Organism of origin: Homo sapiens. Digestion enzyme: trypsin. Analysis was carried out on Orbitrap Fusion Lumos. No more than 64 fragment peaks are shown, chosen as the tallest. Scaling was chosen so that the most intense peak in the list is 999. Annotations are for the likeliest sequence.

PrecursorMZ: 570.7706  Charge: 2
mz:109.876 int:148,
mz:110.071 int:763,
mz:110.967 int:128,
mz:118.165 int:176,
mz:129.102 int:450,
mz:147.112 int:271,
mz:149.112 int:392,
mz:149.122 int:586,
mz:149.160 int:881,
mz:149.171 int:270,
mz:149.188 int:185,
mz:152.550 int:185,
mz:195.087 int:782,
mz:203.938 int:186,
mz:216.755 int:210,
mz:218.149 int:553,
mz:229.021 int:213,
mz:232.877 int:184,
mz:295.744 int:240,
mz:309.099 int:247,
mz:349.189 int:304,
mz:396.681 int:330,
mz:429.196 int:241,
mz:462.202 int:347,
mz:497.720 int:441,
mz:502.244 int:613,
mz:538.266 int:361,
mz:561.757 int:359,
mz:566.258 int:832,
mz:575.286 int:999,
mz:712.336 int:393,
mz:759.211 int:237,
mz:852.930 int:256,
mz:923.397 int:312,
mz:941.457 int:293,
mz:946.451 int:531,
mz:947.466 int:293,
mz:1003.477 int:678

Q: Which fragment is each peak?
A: 147.112 = y_1 +K, 218.149 = y_2 +A, 349.189 = y_3 +M, 575.286 = y_5 +PE, 712.336 = y_6 +H, 946.451 = y_8 +PH, 1003.477 = y_9 +G, 502.244 = y_9(2+), 195.087 = b_2 +HG, 429.196 = b_4 +PH, 566.258 = b_5 +H, 396.681 = b_7(2+) +PE, 923.397 = b_8 +M, 462.202 = b_8(2+), 497.720 = b_9(2+) +A, 129.102 = y_1-H2O, 538.266 = a_5, 561.757 = precursor-H2O(2+), 110.071 = imm H

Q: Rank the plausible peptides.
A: HGPHHPEMAK
Assignment confidence: 0.99
Runners-up: none

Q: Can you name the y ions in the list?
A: y1, y2, y3, y5, y6, y8 and y9.

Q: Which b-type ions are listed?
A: b2, b4, b5, b7, b8 and b9.

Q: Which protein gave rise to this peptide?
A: GPI ethanolamine phosphate transferase 3, catalytic subunit (PIGO, Q8TEQ8), residues 241 to 250.